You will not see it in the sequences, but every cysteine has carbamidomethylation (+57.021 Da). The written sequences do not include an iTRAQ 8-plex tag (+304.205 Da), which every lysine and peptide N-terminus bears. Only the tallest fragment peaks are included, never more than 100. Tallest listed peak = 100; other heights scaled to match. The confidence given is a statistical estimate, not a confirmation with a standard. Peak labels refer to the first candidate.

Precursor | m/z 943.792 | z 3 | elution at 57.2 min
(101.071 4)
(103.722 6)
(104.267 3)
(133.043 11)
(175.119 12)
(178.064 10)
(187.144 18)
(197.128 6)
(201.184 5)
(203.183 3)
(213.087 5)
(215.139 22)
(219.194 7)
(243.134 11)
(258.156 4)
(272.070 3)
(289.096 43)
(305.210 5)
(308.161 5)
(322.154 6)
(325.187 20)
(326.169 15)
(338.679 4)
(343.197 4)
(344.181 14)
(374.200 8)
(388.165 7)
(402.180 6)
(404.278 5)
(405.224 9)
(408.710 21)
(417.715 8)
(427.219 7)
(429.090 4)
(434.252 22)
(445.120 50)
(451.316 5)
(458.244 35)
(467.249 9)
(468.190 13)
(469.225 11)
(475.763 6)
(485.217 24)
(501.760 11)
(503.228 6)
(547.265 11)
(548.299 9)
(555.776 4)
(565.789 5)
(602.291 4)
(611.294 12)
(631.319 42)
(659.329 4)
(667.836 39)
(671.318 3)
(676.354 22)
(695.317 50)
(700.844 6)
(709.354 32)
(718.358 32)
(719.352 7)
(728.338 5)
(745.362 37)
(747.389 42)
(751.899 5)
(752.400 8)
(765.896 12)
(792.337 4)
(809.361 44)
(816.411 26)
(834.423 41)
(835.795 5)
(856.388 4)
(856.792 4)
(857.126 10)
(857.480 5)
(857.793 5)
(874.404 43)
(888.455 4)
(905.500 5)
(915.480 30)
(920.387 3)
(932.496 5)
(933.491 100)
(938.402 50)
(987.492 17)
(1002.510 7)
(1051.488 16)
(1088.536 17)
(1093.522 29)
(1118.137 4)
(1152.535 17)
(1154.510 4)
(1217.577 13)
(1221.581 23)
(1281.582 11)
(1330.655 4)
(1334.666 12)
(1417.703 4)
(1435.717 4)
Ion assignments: [(175.119, "y1+ +R"), (322.154, "y2+ +M[+15.9949]"), (469.225, "y3+ +F"), (695.317, "y5+ +PE"), (809.361, "y6+ +N"), (938.402, "y7+ +E"), (1051.488, "y8+ +L"), (1152.535, "y9+ +T"), (1281.582, "y10+ +E"), (434.252, "b1+ +E"), (548.299, "b2+ +N"), (676.354, "b3+ +Q"), (747.389, "b4+ +A"), (834.423, "b5+ +S"), (933.491, "b6+ +V"), (1093.522, "b7+ +C"), (1221.581, "b8+ +Q"), (1334.666, "b9+ +L"), (1435.717, "b10+ +T"), (258.156, "y2-CH4SO+"), (405.224, "y3-CH4SO+"), (631.319, "y5-CH4SO+"), (745.362, "y6-CH4SO+"), (792.337, "y6-NH3+"), (874.404, "y7-CH4SO+"), (920.387, "y7-H2O+"), (987.492, "y8-CH4SO+"), (1088.536, "y9-CH4SO+"), (1217.577, "y10-CH4SO+"), (1330.655, "y11-CH4SO+"), (659.329, "b3-NH3+"), (816.411, "b5-H2O+"), (915.480, "b6-H2O+"), (1417.703, "b10-H2O+"), (905.500, "a6+"), (187.144, "int LT-CO"), (197.128, "int LT-H2O"), (215.139, "int LT"), (243.134, "int LE"), (289.096, "int CQ"), (325.187, "int QLT-H2O"), (326.169, "int TLE-H2O"), (343.197, "int QLT"), (344.181, "int TLE"), (388.165, "int VCQ"), (402.180, "int CQL"), (503.228, "int CQLT"), (101.071, "immonium Q"), (133.043, "immonium C(cam)"), (305.210, "whole tag")]
Candidate: ENQASVCQLTLETLENPEFM[+15.9949]R
Probability correct: 99%
Modifications: oxidation on M20; Theoretical neutral mass: 2828.3627 Da; Matched intensity: 66%; Bond coverage: 19 of 20; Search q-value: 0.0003

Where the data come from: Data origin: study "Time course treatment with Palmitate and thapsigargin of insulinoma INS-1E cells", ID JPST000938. Sampled organism(s): Rattus rattus. Sample conditions: material: INS-1E insulinoma cells; strain: INS-1E. Digestion: trypsin. Which instrument and fragmentation? LTQ Orbitrap Velos and HCD.